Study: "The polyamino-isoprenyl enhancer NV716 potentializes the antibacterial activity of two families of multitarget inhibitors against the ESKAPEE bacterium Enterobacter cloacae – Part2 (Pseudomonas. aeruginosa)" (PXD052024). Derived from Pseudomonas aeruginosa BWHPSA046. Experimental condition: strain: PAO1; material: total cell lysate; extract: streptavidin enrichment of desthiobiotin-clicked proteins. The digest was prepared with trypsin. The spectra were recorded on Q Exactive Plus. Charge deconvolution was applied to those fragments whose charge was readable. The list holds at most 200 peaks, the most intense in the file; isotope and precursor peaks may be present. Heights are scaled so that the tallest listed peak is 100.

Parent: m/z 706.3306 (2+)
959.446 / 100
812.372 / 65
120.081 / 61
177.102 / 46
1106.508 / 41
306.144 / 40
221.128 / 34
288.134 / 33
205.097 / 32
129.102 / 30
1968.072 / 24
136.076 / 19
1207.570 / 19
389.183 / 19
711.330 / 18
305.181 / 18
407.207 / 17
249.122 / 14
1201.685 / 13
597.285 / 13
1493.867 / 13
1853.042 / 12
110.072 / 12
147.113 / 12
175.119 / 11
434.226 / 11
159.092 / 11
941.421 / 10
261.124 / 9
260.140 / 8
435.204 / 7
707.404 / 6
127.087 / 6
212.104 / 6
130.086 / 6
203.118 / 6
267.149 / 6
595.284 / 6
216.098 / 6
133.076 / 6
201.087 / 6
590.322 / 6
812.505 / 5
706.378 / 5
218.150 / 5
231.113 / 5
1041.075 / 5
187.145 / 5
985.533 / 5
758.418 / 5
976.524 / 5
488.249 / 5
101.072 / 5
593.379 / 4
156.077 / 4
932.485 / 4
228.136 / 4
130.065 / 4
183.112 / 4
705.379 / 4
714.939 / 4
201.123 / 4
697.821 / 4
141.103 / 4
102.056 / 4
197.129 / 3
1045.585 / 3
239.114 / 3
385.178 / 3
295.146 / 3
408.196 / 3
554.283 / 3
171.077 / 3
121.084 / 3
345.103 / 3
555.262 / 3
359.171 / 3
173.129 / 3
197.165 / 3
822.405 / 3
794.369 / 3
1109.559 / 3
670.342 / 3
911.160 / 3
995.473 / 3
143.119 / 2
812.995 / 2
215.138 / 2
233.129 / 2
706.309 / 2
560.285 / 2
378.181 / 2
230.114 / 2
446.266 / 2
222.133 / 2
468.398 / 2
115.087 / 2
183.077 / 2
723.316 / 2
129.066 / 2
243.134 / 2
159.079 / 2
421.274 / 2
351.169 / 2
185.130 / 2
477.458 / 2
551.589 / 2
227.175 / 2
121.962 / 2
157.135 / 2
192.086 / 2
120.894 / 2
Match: GFTFFTNYESAK
Reliability: very high
Could also be: none
Modifications: none
Calculated mass: 1410.6456 Da
Precursor mass error: +0.8 ppm
Matched intensity: 63%
Bonds covered: 10 of 11
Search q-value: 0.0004
From protein: Pyridoxine/pyridoxamine 5'-phosphate oxidase (pdxH, Q9I4S5)
Measured neutral mass: 1410.647 Da
Order not shown by the fragments: G1-F2
Peaks accounted for: y1 (147.113) | y2 (218.150) | y3 (305.181) | y4 (434.226) | y5 (597.285) | y6 (711.330) | y7 (812.372) | y8 (959.446) | y9 (1106.508) | y10 (1207.570) | b2 (205.097) | b3 (306.144) | y1-H2O (129.102) | y1-NH3 (130.086) | y2-NH3 (201.123) | y7-H2O (794.369) | y10-H2O++ (595.284) | b3-H2O (288.134) | b4-H2O (435.204) | a2 (177.102) | precursor-NH3++ (697.821) | internal-TN (216.098) | internal-FT-CO (221.128) | internal-FT-H2O (231.113) | internal-FT (249.122) | internal-FF-CO (267.149) | internal-FF (295.146) | imm. E (102.056) | imm. F (120.081) | imm. Y (136.076) | imm. F iso1 (121.084) | internal-FT-CO iso1 (222.133)